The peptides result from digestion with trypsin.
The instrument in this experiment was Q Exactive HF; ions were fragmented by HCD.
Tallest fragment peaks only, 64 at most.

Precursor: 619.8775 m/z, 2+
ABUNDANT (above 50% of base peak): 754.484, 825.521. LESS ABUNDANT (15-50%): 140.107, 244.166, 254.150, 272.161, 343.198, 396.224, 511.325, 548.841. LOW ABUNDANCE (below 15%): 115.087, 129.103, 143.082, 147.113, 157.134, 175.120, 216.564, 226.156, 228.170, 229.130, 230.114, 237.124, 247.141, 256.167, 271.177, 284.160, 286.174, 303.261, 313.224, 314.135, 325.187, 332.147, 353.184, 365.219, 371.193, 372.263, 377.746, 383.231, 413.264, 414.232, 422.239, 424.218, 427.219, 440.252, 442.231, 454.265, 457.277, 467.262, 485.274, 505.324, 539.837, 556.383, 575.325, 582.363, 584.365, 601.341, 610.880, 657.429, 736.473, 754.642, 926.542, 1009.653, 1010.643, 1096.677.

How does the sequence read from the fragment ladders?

The 2+ precursor ion, m/z 619.8775, has neutral mass 1237.740 Da.

With water plus a proton (19.018) as the starting point, the y ladder from the C-terminus reads:
y1 147.113: +128.095 = K
y2 244.166: +97.053 = P
y3 372.263: +128.097 = K
y(n) 556.383: +184.120 = a gap that fits A + L/I (order open)
y(n) 657.429: +101.046 = T
y(n) 754.484: +97.055 = P
y(n) 825.521: +71.037 = A
y(n) 1096.677: +271.156 = residues left unassigned
Interval from the last y ion to the full peptide (MH+): 142.07 = perhaps A + A

b ladder from the N-terminus, baseline proton = 1.007:
b2 143.082: +142.075 = perhaps A + A
b3 230.114: +87.032 = S
b(n) 414.232: +184.118 = a gap that fits A + L/I (order open)
b(n) 485.274: +71.042 = A

Partial sequence: <gap 142.075>S<gap 184.118>APT<gap 184.120>KPK.

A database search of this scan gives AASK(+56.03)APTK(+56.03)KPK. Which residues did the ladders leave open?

AA accounts for the 142.075 gap (calc. 142.074).
K(+56.03) accounts for the 184.118 gap (calc. 184.121).
K(+56.03) accounts for the 184.120 gap (calc. 184.121).
Whole peptide: calculated 1237.739 Da, measured 1237.740.

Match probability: 0.90
Peak annotations: {"115.087": "a2", "129.103": "y1-H2O", "143.082": "b2", "147.113": "y1", "226.156": "y2-H2O", "228.170": "K(+56.03)A-CO internal", "230.114": "b3", "244.166": "y2", "254.150": "SK(+56.03)-H2O internal", "256.167": "K(+56.03)A internal", "272.161": "SK(+56.03) internal", "286.174": "TK(+56.03) internal", "313.224": "K(+56.03)K internal", "325.187": "ASK(+56.03)-H2O internal", "343.198": "ASK(+56.03) internal", "365.219": "PTK(+56.03)-H2O internal", "372.263": "y3", "377.746": "y6 2+", "383.231": "PTK(+56.03) internal", "396.224": "b4-H2O", "413.264": "y7 2+", "414.232": "b4", "440.252": "SK(+56.03)AP internal", "454.265": "K(+56.03)APT internal", "457.277": "a5", "467.262": "b5-H2O", "485.274": "b5", "505.324": "y8 2+", "511.325": "PTK(+56.03)K internal", "539.837": "y9-H2O 2+", "548.841": "y9 2+", "556.383": "y4", "584.365": "y10 2+", "610.880": "parent-H2O 2+", "657.429": "y5", "736.473": "y6-H2O", "754.484": "y6", "825.521": "y7", "1096.677": "y9"}